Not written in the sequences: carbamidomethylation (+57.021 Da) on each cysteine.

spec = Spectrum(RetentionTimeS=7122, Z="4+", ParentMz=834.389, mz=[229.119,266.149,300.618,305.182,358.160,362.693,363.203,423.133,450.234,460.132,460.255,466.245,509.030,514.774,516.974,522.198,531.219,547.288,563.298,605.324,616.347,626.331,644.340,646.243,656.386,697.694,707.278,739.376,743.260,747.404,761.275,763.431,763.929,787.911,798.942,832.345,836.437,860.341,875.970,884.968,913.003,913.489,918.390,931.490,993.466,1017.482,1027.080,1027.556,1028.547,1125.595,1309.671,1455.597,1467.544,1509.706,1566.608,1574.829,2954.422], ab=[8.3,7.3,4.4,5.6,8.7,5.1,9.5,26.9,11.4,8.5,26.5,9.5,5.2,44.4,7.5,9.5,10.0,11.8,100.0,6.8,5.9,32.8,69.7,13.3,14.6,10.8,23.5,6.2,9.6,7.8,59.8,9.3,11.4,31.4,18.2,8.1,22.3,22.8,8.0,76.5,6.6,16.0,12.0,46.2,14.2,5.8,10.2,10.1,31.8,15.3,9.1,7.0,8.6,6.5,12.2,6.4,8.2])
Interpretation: CDFVGQPGFNDDDVPPPPAPSPPPSAASAAASAK (confidence 90%)
Modifications: only the fixed ones
Matched intensity: 61%
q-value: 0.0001
Neutral mass: 3333.527 Da
Matched peaks: 305.182: y_3; 605.324: y_7; 747.404: y_9; 931.490: y_11; 466.245: y_11^2; 1028.547: y_12; 514.774: y_12^2; 1125.595: y_13; 563.298: y_13^2; 1309.671: y_15; 739.376: y_17^2; 1574.829: y_18; 787.911: y_18^2; 836.437: y_19^2; 884.968: y_20^2; 423.133: b_3; 522.198: b_4; 707.278: b_6; 1467.544: b_13; 1566.608: b_14; 913.489: y_11-18; 875.970: y_20-18^2; 266.149: int PPA; 363.203: int PPPA; 450.234: int PPAPS; 460.132: int NDDD; 460.255: int PPPPA; 531.219: int PGFND; 547.288: int PPPAPS; 646.243: int PGFNDD

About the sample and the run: Species listed for the study: Leishmania tarentolae and Trypanosoma cruzi cruzi. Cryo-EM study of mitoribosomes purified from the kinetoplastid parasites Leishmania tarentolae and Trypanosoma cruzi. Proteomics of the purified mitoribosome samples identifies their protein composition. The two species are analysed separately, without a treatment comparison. Digestion of the proteins employed trypsin. Tandem mass spectra were obtained on Q Exactive.